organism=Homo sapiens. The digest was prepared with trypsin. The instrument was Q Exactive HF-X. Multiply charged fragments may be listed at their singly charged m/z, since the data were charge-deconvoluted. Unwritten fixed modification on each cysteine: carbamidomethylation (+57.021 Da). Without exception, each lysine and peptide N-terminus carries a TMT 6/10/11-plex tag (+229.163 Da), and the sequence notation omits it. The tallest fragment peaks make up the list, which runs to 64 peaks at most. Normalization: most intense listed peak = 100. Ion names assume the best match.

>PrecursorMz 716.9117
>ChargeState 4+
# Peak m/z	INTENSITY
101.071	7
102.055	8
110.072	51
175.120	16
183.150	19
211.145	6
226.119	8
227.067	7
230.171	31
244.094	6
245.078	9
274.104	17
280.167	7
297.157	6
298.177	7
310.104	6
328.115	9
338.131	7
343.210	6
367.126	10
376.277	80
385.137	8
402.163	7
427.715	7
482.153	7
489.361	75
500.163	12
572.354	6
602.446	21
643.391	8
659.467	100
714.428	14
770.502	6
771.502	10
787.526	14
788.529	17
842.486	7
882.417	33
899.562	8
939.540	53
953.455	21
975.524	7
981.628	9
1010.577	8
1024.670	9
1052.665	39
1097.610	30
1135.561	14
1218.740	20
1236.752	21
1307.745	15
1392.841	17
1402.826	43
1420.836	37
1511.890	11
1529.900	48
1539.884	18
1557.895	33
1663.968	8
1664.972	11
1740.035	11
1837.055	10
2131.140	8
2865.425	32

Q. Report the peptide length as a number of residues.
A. Residue count: 25.

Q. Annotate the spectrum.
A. 175.120: y1, 572.354: y6, 643.391: y7, 714.428: y8, 842.486: y9, 939.540: y10, 1010.577: y11, 1097.610: y12, 1307.745: y14, 981.628: b5, 1052.665: b6, 1236.752: b8, 1420.836: b10, 1557.895: b11, 1218.740: b8-H2O, 1402.826: b10-H2O, 1539.884: b11-H2O, 1837.055: b14-H2O, 1024.670: a6, 1392.841: a10, 1529.900: a11, 226.119: internal GAP, 280.167: internal PIS-H2O, 297.157: internal APQ, 298.177: internal PIS, 101.071: imm. Q, 110.072: imm. H, 230.171: intact tag

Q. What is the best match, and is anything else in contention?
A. TVKHGAPSPSHPISAPQAAAAAALR (0.99)

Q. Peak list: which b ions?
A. b5, b6, b8, b10 and b11.